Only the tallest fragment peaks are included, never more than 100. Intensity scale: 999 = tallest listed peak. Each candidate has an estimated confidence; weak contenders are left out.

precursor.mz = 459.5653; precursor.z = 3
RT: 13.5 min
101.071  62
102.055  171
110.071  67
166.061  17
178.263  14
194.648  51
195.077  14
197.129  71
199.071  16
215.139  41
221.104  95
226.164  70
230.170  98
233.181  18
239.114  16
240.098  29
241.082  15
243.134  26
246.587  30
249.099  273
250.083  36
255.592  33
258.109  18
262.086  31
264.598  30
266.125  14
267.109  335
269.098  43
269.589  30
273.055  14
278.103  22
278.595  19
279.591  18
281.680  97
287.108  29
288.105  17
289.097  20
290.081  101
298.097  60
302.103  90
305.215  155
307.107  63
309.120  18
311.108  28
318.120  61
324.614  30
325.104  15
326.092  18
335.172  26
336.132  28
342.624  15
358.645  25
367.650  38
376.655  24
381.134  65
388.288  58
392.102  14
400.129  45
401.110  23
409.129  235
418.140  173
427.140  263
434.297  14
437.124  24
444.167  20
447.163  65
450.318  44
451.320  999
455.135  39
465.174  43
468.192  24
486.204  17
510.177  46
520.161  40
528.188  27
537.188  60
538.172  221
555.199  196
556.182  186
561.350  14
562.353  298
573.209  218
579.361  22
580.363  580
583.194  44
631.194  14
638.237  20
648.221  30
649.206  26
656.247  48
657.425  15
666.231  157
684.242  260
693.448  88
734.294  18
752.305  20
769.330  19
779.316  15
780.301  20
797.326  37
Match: EHC[Carbamidomethyl]EQLEK[TMTpro]
Match confidence: 0.99
Modifications: carbamidomethylation on C3 and a TMTpro tag on K8; Calculated monoisotopic mass: 1375.6727 Da; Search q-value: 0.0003; Protein match: Cytochrome b-c1 complex subunit 6, mitochondrial (Uqcrh, P99028); Taxon: Mus musculus; Observed mass: 1375.674 Da
Labelled peaks: [(101.071, "Imm-Q"), (102.055, "a1"), (110.071, "Imm-H"), (215.139, "int LE-CO"), (226.164, "y1++"), (239.114, "a2"), (240.098, "int EQ-H2O"), (243.134, "int LE"), (249.099, "b2-H2O"), (258.109, "int EQ"), (262.086, "int C[Carbamidomethyl]E-CO"), (267.109, "b2"), (269.589, "b4-H2O++"), (278.595, "b4++"), (281.680, "y2-H2O++"), (290.081, "int C[Carbamidomethyl]E"), (298.097, "int HC[Carbamidomethyl]"), (305.215, "tag ion"), (342.624, "b5++"), (400.129, "int C[Carbamidomethyl]EQ-H2O"), (409.129, "b3-H2O"), (418.140, "int C[Carbamidomethyl]EQ"), (427.140, "b3"), (434.297, "y1-NH3"), (451.320, "y1"), (528.188, "a4"), (538.172, "b4-H2O"), (555.199, "int HC[Carbamidomethyl]EQ"), (556.182, "b4"), (562.353, "y2-H2O"), (580.363, "y2"), (656.247, "a5"), (666.231, "b5-H2O"), (684.242, "b5"), (693.448, "y3"), (769.330, "a6"), (779.316, "b6-H2O"), (780.301, "b6-NH3"), (797.326, "b6")]

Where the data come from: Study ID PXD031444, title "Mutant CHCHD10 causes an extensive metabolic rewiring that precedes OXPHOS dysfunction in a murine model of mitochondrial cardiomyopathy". The analysed material came from Mus musculus. Conditions of this sample: material: heart. Proteolytic enzyme: trypsin. Mass spectrometer: Orbitrap Fusion Lumos. Fragmentation method: HCD.